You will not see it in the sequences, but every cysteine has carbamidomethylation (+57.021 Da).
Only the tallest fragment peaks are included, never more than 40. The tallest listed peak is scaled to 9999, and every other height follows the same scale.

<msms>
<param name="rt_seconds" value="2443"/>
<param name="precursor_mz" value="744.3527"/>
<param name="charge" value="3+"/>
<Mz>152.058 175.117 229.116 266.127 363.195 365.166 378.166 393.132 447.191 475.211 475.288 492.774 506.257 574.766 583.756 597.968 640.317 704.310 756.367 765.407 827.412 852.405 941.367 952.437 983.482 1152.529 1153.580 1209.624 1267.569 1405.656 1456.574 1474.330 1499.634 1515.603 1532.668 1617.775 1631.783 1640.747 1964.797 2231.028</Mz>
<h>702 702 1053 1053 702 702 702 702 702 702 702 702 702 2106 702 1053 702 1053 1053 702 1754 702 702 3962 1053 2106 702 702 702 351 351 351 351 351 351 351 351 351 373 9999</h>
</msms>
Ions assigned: 506.26 [y6], 952.44 [y10], 1267.57 [y13 +DSL], 983.48 [y19++], 266.13 [b2 +HQ], 756.37 [b6], 827.41 [b7 +A], 583.76 [b10++ +HDS], 640.32 [b11++ +L], 574.77 [b10-H2O++], 2231.03 [prec], 378.17 [int DYV], 447.19 [int PYAD]
Best candidate: HQIDYVAHDSLPYADSSGAGK (very likely, 90%)
Elemental formula: C97H143N27O34; Share of listed intensity explained: 58%; Bond coverage: 7 of 20; Protein match: Choline-phosphate cytidylyltransferase 1 (CCT1, Q9ZV56); Organism: Arabidopsis thaliana; Precursor neutral mass: 2230.036 Da; Residues the ladder does not order: H1-Q2, I3-V6, D9-S10, P12-D15, S16-K21

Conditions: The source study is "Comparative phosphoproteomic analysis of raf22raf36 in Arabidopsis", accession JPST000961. Sample source (organism): Arabidopsis thaliana. Protein cleavage by trypsin. The spectra were recorded on TripleTOF 5600.